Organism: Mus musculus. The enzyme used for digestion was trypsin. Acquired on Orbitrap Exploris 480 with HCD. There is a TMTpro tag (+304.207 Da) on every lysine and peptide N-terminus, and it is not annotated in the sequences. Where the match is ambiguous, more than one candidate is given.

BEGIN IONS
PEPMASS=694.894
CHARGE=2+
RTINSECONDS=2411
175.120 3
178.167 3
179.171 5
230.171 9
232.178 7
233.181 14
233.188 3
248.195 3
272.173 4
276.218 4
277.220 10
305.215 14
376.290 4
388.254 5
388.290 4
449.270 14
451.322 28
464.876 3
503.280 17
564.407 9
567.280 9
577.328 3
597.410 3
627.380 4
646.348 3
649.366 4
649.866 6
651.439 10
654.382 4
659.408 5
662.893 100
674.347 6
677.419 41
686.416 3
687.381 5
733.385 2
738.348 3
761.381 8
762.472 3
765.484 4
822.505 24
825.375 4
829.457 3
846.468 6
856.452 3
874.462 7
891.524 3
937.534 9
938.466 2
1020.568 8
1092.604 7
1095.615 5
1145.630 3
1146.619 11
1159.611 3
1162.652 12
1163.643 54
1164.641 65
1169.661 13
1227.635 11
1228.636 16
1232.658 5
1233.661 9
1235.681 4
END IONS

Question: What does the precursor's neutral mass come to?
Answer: The neutral mass is 1387.773 Da, from (m/z − 1.00728) × 2.

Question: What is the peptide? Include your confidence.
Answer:
* M(ox)DGNSLK (0.99)

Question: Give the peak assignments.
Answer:
* 451.32 = y1
* 564.41 = y2
* 651.44 = y3
* 765.48 = y4
* 822.51 = y5
* 937.53 = y6
* 567.28 = b2
* 738.35 = b4
* 825.38 = b5
* 938.47 = b6
* 503.28 = b2-CH4SO
* 674.35 = b4-CH4SO
* 761.38 = b5-CH4SO
* 874.46 = b6-CH4SO
* 662.89 = prec-CH4SO^2
* 305.22 = cleaved tag

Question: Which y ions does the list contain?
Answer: y1, y2, y3, y4, y5 and y6.

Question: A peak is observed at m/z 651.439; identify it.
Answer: m/z 651.439 is identified as y3, representing the last 3 residues (SLK), charge 1+.